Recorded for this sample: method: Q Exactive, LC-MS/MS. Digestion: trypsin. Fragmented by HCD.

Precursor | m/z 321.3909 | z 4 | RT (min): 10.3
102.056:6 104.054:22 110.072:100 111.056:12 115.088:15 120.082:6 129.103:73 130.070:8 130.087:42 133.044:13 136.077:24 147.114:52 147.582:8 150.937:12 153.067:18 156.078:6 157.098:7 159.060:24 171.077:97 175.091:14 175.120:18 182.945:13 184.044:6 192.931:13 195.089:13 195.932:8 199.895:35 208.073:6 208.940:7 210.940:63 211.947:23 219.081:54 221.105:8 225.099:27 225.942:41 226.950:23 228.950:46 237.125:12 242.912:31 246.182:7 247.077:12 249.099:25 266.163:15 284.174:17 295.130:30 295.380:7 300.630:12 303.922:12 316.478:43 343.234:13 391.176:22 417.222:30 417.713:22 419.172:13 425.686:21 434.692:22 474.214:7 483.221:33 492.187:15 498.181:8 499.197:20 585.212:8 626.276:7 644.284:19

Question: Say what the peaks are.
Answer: 102.06 is E immonium, 104.05 is M immonium, 110.07 is H immonium, 129.10 is y1-H2O, 130.09 is y1-NH3, 133.04 is C(cam) immonium, 147.11 is y1, 219.08 is a2, 247.08 is b2, 266.16 is y2-H2O, 284.17 is y2, 391.18 is y6++, 425.69 is y7-H2O++, 434.69 is y7++, 474.21 is y8-H2O++, 483.22 is y8++, 498.18 is internal-HC(+57.02)AE, 626.28 is y5-H2O, 644.28 is y5

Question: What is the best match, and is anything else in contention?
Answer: DMAPSHC(+57.02)AEHK
Estimated confidence: high

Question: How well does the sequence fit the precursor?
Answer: We calculate m/z 321.3880, so the error is +8.9 ppm.

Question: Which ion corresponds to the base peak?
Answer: m/z: 110.072 | Ion: H immonium | Description: the immonium ion of histidine

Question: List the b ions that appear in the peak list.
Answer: b2.